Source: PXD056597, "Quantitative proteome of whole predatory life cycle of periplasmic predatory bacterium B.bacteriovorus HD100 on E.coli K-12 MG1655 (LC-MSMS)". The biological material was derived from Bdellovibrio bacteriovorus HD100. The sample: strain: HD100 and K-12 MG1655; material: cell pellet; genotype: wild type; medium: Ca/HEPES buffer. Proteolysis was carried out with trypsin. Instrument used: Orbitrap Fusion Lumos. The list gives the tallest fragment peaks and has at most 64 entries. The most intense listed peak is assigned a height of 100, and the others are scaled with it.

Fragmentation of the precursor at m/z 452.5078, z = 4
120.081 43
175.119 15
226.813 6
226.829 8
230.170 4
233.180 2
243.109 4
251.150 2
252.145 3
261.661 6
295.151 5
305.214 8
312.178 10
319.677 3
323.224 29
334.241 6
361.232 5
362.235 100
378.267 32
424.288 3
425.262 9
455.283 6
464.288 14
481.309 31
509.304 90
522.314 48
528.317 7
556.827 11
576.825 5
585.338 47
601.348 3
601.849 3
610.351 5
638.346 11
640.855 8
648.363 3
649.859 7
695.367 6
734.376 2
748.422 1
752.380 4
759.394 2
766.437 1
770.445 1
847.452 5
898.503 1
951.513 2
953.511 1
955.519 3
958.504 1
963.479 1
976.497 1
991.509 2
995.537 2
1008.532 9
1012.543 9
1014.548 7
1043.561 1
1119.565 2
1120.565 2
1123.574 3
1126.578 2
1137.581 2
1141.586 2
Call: [+304.2071]-GFEAGK[+304.2071]YRDR, 90%
Mods: a TMTpro tag on the N-terminus and a TMTpro tag on K6
Calculated mass: 1806.0034 Da
Bonds covered: 4 of 9
Source protein: Bacterial surface antigen (D15) domain-containing protein (AZI87_01910, A0A162H494)
Position in protein: 301-310
Species: Bdellovibrio bacteriovorus
Measured neutral mass: 1806.002 Da
Order not fixed by the main ion series: A4-D9
Fragment ions: imm F (120.081), y1 (175.119), tag ion (305.214), a1 (334.241), b1 (362.235), a2 (481.309), b2 (509.304), y7-NH3 2+ (576.825), y7 2+ (585.338), a3 (610.351), b3 (638.346), y8-H2O 2+ (640.855), y8 2+ (649.859)